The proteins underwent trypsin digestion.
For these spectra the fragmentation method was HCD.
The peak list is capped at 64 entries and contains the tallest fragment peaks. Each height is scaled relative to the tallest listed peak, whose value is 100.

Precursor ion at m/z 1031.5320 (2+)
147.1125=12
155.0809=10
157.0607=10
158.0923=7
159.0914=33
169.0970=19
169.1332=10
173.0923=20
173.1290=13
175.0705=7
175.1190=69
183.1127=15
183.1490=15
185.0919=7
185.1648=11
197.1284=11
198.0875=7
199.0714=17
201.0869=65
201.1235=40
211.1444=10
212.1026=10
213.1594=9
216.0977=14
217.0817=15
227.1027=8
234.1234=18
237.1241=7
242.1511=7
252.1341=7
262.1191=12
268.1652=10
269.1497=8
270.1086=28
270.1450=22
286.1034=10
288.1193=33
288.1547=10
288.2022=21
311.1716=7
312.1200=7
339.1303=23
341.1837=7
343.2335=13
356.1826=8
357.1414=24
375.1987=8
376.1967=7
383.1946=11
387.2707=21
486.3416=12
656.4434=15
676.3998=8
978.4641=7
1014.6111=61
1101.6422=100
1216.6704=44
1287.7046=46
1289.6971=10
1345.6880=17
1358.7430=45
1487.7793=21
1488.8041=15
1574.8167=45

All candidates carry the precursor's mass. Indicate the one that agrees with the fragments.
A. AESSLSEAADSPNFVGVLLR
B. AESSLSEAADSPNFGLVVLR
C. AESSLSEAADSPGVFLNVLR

AESSLSEAADSPNFGLVVLR, choice B.

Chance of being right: 90%
Marked peaks:
175.1190  y(1)
288.2022  y(2)
387.2707  y(3)
486.3416  y(4)
656.4434  y(6)
1014.6111  y(9)
1101.6422  y(10)
1216.6704  y(11)
1287.7046  y(12)
1358.7430  y(13)
1487.7793  y(14)
1574.8167  y(15)
201.0869  b(2)
288.1193  b(3)
158.0923  y(1)-NH3
270.1086  b(3)-H2O
357.1414  b(4)-H2O
173.0923  a(2)
157.0607  int. SS-H2O
173.1290  int. SL-CO
175.0705  int. SS
183.1127  int. SL-H2O
185.0919  int. SP
185.1648  int. LV-CO
199.0714  int. ES-H2O
201.1235  int. SL
212.1026  int. PN
213.1594  int. LV
217.0817  int. ES
234.1234  int. NF-CO
262.1191  int. NF
270.1450  int. SSL-H2O
288.1547  int. SSL